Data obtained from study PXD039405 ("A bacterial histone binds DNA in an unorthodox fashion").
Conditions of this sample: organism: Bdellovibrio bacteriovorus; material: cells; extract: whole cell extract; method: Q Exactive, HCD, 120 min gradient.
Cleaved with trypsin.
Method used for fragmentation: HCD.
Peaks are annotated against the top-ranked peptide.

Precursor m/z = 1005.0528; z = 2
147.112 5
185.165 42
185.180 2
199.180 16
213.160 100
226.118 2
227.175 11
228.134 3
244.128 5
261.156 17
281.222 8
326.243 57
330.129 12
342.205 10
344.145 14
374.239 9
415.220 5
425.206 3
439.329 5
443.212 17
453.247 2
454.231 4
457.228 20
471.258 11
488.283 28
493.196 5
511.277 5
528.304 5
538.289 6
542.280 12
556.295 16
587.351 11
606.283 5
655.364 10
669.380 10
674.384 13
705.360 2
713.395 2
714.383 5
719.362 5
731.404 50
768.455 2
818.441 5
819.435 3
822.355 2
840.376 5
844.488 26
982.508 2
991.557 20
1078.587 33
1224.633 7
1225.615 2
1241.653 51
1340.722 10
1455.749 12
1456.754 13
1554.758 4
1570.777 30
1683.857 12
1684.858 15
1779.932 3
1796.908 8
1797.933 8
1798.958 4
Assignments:
147.112	y1
185.165	a2
199.180	int LI-CO
213.160	b2
227.175	int LI
228.134	int NL
244.128	y2-NH3
261.156	y2
326.243	b3
330.129	int DDV
342.205	int LID
344.145	int IDD
374.239	y3
439.329	b4
443.212	int IDDV
457.228	int LIDD
471.258	y4-NH3
488.283	y4
493.196	int DDVY
587.351	y5
669.380	b6
674.384	y6
713.395	y7-H2O
714.383	y7-NH3
731.404	y7
768.455	b7
844.488	y8
991.557	y9
1078.587	y10
1224.633	y11-NH3
1241.653	y11
1340.722	y12
1455.749	y13
1456.754	y13 13C
1570.777	y14
1683.857	y15
1684.858	y15 13C
Peptide call: IVLIDDVYSFLGSVNLNK (confident)
Chemical formula: C93H149N21O28
Calculated mass: 2008.0881 Da
Mass error: +1.5 ppm
Matched intensity: 83%
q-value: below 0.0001
Species: Bdellovibrio bacteriovorus
Measured neutral mass: 2008.091 Da
Order not shown by the fragments: I1-V2